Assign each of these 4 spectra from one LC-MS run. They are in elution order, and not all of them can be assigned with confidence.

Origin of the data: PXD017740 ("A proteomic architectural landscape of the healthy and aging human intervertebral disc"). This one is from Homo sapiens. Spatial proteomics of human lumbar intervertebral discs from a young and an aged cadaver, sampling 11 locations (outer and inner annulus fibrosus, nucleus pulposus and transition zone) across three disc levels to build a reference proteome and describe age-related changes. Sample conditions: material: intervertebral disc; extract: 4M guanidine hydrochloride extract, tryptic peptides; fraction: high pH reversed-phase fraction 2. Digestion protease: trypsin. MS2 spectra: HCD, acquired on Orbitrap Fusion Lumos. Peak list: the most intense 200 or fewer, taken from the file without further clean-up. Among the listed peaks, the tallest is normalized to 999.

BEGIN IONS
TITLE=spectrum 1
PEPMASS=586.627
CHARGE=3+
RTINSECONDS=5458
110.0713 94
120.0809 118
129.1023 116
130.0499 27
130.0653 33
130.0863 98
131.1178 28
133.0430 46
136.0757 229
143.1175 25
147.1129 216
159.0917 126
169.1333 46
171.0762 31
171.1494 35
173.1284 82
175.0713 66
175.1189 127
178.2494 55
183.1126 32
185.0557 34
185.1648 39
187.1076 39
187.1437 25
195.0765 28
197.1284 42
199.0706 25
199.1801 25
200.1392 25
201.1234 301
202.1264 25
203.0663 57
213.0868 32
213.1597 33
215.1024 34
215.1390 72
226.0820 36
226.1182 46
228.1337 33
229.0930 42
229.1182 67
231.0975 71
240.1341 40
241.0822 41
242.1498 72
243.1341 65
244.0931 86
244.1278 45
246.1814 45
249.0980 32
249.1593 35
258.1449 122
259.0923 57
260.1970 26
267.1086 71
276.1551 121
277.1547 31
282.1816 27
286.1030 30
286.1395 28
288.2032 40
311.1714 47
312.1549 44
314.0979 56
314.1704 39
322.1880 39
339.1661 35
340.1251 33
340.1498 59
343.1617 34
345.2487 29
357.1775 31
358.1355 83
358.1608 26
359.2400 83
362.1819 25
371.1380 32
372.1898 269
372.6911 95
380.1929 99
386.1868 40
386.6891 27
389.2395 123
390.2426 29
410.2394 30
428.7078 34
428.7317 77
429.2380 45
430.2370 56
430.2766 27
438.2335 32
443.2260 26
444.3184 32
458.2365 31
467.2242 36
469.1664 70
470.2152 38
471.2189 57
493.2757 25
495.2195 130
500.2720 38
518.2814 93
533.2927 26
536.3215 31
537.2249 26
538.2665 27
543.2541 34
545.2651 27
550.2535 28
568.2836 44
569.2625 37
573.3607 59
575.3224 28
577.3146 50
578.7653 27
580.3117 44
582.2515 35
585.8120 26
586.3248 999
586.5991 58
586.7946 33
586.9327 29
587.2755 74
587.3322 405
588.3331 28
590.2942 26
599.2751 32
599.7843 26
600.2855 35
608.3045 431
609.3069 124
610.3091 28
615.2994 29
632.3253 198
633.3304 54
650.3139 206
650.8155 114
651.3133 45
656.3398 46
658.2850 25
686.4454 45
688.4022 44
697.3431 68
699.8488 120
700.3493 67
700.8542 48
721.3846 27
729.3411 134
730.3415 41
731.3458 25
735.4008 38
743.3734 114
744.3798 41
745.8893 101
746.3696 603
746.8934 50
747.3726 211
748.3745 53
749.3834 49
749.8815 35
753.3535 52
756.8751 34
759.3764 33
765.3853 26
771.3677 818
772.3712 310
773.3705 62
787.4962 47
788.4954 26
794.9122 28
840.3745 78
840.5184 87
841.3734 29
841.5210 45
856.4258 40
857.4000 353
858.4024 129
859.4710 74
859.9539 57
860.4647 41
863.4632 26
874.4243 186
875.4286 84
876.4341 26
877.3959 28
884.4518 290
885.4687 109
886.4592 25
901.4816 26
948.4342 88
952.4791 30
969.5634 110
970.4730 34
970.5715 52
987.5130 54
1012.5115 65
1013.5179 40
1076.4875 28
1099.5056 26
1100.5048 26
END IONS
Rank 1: N[Deamidated]LEHLYLQNNEIEK 98%
Backbone bonds with an ion: 12 of 13 | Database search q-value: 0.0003 | Species: Homo sapiens
Explained peaks: b6 (771.3677) | y6 (746.3696) | b5 (608.3045) | y7-NH3 (857.4000) | b6 iso1 (772.3712) | a2 (201.1234) | b7 (884.4518) | Y immonium (136.0757) | y1 (147.1129) | y6 iso1 (747.3726) | y5 (632.3253) | y7 (874.4243) | y6-NH3 (729.3411) | b4 (495.2195) | y7-NH3 iso1 (858.4024) | b5 iso1 (609.3069) | y3 (389.2395) | y2-H2O (258.1449) | y2 (276.1551) | y1-H2O (129.1023) | a6 (743.3734) | int LEH (380.1929) | y1-NH3 (130.0863) | H immonium (110.0713) | y4 (518.2814) | int NE (244.0931) | y7 iso1 (875.4286) | int NNE (358.1355) | int LE-CO (215.1390) | int LQ (242.1498) | int EH (267.1086) | b2 (229.1182) | int LE (243.1341) | b8 (1012.5115) | b6 iso2 (773.3705) | b3-H2O (340.1498) | int NNEI (471.2189) | y8 (987.5130) | y5 iso1 (633.3304) | y6 iso2 (748.3745) | b6-H2O (753.3535) | y6 iso3 (749.3834) | a5 (580.3117) | int NN (229.0930) | a6 iso1 (744.3798) | y6-NH3 iso1 (730.3415) | b6^2 (386.1868) | b8 iso1 (1013.5179) | y4-H2O (500.2720) | int NE-H2O (226.0820) | a4 (467.2242) | int NEI-H2O (339.1661) | int LY-CO (249.1593) | int EHLY (543.2541) | y12-NH3^2 (756.8751) | y7-H2O^2 (428.7078) | int NNE-H2O (340.1251) | int EH-H2O (249.0980) | int LY (277.1547) | int NEI (357.1775) | y3 iso1 (390.2426) | y5-NH3 (615.2994) | b5 iso2 (610.3091) | b6^2 iso1 (386.6891) | b3 (358.1608) | y7 iso2 (876.4341) | y12^2 (765.3853) | b5-H2O (590.2942) | int LEHL (493.2757) | int LEH-H2O (362.1819) | a2 iso1 (202.1264) | y6-NH3 iso2 (731.3458)

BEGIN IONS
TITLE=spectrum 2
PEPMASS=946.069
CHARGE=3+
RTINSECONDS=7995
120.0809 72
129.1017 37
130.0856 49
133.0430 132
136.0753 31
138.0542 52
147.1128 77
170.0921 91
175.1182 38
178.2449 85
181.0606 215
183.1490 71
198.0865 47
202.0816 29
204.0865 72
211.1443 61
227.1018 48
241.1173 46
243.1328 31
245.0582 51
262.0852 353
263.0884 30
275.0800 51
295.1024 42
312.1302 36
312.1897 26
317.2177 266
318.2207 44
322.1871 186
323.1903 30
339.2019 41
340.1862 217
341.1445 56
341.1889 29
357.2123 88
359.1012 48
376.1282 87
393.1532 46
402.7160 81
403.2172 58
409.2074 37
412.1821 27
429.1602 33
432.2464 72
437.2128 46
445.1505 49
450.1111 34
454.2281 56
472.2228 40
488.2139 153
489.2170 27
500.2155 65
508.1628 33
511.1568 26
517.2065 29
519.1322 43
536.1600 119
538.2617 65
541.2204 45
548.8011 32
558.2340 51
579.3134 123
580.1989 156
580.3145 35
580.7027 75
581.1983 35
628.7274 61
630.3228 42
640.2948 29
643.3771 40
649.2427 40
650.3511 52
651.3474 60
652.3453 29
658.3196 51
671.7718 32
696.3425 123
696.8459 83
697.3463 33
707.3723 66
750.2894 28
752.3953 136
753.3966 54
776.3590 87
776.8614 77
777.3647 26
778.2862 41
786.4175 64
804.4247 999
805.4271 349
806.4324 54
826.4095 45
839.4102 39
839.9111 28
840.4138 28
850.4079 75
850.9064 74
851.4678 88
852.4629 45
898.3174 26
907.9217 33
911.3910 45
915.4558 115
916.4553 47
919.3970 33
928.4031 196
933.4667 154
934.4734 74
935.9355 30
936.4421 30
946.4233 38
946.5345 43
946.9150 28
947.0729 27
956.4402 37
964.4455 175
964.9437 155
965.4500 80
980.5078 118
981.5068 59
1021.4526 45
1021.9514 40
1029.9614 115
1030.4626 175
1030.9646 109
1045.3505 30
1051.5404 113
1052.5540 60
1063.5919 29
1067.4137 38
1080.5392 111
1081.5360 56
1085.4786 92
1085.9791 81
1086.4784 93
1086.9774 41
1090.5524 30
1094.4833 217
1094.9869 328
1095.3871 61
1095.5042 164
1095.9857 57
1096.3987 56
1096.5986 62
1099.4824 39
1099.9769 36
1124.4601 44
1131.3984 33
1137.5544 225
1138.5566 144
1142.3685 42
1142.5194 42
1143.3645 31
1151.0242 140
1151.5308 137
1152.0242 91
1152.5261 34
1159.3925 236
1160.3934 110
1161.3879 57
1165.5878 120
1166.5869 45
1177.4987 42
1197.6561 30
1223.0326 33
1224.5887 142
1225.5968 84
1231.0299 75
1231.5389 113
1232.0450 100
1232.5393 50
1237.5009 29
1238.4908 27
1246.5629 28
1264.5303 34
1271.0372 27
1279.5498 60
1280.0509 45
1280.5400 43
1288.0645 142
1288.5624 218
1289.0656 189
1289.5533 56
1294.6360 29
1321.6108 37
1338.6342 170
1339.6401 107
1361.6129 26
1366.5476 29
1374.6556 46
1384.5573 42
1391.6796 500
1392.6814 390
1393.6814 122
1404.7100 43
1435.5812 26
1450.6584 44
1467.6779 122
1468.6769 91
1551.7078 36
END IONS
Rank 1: not identified

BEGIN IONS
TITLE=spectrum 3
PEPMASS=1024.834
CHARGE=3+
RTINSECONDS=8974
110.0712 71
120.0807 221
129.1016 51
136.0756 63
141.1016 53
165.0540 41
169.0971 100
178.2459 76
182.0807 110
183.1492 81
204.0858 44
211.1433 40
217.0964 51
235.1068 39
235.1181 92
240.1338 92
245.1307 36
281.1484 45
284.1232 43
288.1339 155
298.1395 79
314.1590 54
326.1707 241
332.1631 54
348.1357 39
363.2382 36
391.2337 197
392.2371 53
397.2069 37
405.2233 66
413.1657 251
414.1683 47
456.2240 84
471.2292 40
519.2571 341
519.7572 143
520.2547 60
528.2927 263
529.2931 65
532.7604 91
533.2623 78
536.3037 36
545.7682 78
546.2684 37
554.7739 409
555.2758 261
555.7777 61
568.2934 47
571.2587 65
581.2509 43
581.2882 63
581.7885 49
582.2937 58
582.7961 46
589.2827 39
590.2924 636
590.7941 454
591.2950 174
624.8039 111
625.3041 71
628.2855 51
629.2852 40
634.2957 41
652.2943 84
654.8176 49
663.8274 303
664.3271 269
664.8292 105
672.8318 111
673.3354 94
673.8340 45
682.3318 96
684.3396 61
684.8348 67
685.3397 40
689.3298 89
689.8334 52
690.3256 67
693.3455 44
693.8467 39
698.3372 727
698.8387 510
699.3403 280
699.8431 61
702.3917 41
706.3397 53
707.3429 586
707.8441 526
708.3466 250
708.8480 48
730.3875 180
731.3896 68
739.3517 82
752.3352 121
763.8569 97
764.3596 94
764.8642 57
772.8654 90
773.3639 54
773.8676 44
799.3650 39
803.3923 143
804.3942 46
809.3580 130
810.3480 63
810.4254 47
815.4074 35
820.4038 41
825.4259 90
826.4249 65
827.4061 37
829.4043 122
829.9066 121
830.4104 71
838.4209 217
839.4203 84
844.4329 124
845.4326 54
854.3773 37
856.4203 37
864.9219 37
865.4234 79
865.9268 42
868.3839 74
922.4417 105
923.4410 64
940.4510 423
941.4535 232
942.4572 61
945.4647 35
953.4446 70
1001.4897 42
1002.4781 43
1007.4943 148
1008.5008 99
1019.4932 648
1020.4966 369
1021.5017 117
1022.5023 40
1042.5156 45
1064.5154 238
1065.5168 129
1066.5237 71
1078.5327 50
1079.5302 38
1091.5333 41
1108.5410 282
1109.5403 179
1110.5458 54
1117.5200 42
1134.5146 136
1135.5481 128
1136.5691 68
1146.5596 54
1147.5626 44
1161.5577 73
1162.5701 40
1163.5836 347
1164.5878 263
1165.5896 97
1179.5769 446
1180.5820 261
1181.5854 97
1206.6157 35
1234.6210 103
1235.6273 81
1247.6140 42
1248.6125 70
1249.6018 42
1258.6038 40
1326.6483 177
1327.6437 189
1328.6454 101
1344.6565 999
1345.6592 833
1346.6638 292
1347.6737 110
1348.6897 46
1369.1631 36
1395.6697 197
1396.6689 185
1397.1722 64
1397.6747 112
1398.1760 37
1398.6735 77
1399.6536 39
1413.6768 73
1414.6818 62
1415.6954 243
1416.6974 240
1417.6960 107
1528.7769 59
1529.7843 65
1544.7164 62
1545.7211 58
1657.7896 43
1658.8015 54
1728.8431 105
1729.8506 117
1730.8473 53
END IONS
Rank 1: HPPPVPAEDPAAFSMLAPLDPLGHNYGVY 99%
Backbone bonds with an ion: 20 of 28 | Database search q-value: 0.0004 | Species: Homo sapiens | Cleavage: one end was not made by the enzyme
Explained peaks: y12 (1344.6565) | y12 iso1 (1345.6592) | b14-H2O^2 (698.3372) | y9 (1019.4932) | b12^2 (590.2924) | b14^2 (707.3429) | b14^2 iso1 (707.8441) | b14-H2O^2 iso1 (698.8387) | b12^2 iso1 (590.7941) | b12 (1179.5769) | b9 (940.4510) | b11^2 (554.7739) | y9 iso1 (1020.4966) | b10^2 (519.2571) | b13^2 (663.8274) | y12 iso2 (1346.6638) | b11 (1108.5410) | b14-H2O^2 iso2 (699.3403) | b13^2 iso1 (664.3271) | b5 (528.2927) | b11^2 iso1 (555.2758) | b12 iso1 (1180.5820) | int PAED (413.1657) | b14^2 iso2 (708.3466) | y13 (1415.6954) | int PLD (326.1707) | y13 iso1 (1416.6974) | b9 iso1 (941.4535) | F immonium (120.0807) | int PPPV (391.2337) | b14-H2O (1395.6697) | b13 iso1 (1327.6437) | b14-H2O iso1 (1396.6689) | b11 iso1 (1109.5403) | b13 (1326.6483) | b12^2 iso2 (591.2950) | b10^2 iso1 (519.7572) | y10 (1134.5146) | y7 (809.3580) | b16^2 (829.4043) | y6 (752.3352) | b16^2 iso1 (829.9066) | b17 iso1 (1729.8506) | y9 iso2 (1021.5017) | b14-H2O iso2 (1397.6747) | y12^2 (672.8318) | y12 iso3 (1347.6737) | y1 (182.0807) | y13 iso2 (1417.6960) | y8 (922.4417) | b17 (1728.8431) | b13^2 iso2 (664.8292) | b13 iso2 (1328.6454) | int PA (169.0971) | b12 iso2 (1181.5854) | b15-H2O^2 (763.8569) | int PLGHNY (682.3318) | y12^2 iso1 (673.3354) | b15-H2O^2 iso1 (764.3596) | b2 (235.1181) | int PAA (240.1338) | b8 (825.4259) | b15^2 (772.8654) | int PL-CO (183.1492) | y16-NH3^2 (865.4234) | int PAE (298.1395) | b11-H2O^2 (545.7682) | b14-H2O iso3 (1398.6735) | b12-H2O (1161.5577) | b14 (1413.6768) | b16^2 iso2 (830.4104) | H immonium (110.0712) | int PLGH (405.2233) | b5 iso1 (529.2931) | y14 iso1 (1529.7843) | b8 iso1 (826.4249) | y8 iso1 (923.4410) | b12-H2O^2 (581.2882) | Y immonium (136.0756) | b15 (1544.7164) | b14 iso1 (1414.6818) | b9 iso2 (942.4572) | b14-H2O^2 iso3 (699.8431) | b11^2 iso2 (555.7777) | b10^2 iso2 (520.2547) | y14 (1528.7769) | b12-H2O^2 iso2 (582.2937) | b15 iso1 (1545.7211) | b15-H2O^2 iso2 (764.8642) | b16 iso1 (1658.8015) | b15^2 iso1 (773.3639) | b11 iso2 (1110.5458) | int SML (332.1631) | b3-H2O (314.1590) | int PPPV iso1 (392.2371) | int PA-CO (141.1016) | b17 iso2 (1730.8473) | int FS-H2O (217.0964) | b12-H2O^2 iso1 (581.7885) | b13-H2O^2 (654.8176) | b14^2 iso3 (708.8480) | int PAED iso1 (414.1683) | b12-H2O^2 iso3 (582.7961) | y2 (281.1484) | y12^2 iso2 (673.8340) | b15^2 iso2 (773.8676) | int DPA (284.1232) | b16 (1657.7896) | y16-NH3^2 iso1 (865.9268) | y11 (1247.6140) | b16-H2O^2 (820.4038) | b12-H2O iso1 (1162.5701) | y9 iso3 (1022.5023) | int PL (211.1433) | int FS (235.1068) | int VPAE (397.2069) | b11-H2O^2 iso1 (546.2684) | b17^2 (864.9219) | int PLDPL (536.3037) | int ML (245.1307)

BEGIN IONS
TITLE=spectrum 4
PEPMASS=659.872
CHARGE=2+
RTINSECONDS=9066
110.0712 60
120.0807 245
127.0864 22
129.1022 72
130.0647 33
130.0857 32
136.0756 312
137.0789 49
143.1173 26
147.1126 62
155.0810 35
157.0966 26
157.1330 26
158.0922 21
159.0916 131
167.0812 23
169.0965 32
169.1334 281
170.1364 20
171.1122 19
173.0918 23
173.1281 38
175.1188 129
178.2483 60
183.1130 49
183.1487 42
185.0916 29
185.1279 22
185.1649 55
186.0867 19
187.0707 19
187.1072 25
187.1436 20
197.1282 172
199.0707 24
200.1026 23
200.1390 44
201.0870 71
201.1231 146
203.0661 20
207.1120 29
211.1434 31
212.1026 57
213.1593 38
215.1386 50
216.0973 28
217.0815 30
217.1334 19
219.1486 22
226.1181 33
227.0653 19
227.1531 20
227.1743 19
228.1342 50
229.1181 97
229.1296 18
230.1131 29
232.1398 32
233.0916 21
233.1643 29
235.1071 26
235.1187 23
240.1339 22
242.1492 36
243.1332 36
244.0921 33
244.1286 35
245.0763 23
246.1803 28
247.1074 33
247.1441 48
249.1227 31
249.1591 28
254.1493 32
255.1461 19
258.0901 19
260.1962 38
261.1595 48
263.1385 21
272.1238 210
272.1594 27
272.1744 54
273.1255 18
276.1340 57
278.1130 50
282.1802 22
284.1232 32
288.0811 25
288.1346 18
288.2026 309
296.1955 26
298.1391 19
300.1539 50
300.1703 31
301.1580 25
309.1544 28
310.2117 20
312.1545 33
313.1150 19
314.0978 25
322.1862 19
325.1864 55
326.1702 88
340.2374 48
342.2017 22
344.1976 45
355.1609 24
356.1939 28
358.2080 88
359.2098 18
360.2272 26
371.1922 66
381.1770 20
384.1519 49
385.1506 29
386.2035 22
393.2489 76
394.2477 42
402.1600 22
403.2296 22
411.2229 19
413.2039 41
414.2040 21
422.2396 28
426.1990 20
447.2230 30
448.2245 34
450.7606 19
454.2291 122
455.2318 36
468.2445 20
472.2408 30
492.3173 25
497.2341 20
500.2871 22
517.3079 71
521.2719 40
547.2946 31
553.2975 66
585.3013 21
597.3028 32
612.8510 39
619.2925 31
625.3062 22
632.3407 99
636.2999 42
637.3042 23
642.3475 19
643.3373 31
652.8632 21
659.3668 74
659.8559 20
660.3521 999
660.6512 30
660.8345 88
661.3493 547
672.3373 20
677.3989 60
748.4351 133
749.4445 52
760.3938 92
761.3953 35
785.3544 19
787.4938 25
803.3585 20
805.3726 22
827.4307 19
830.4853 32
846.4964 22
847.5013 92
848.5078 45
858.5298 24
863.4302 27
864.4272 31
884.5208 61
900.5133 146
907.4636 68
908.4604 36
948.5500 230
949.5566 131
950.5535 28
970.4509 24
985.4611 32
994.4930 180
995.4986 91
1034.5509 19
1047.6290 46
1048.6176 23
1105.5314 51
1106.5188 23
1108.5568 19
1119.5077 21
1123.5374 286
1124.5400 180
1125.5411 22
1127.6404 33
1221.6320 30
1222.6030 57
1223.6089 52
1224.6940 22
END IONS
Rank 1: [Carbamyl]-DIVTVANAVFVK 80%
Explained peaks: F immonium (120.0807) | y9 (948.5500) | b2 (272.1238) | y7 (748.4351) | y9 iso1 (949.5566) | b4-H2O (454.2291) | y8 (847.5013) | y3 (393.2489) | y1-H2O (129.1022) | b3 (371.1922) | b5-H2O (553.2975) | y1 (147.1126) | y6 (677.3989) | y7 iso1 (749.4445) | y8 iso1 (848.5078) | b4-H2O iso1 (455.2318) | a2 (244.1286) | y1-NH3 (130.0857) | int TVA-H2O (254.1493) | b4 (472.2408) | y2 (246.1803) | y9 iso2 (950.5535) | int VANA (356.1939) | int TVA (272.1594) | y4 (492.3173) | int TVAN (386.2035) | b8 (827.4307) | b6 (642.3475) | b2 iso1 (273.1255)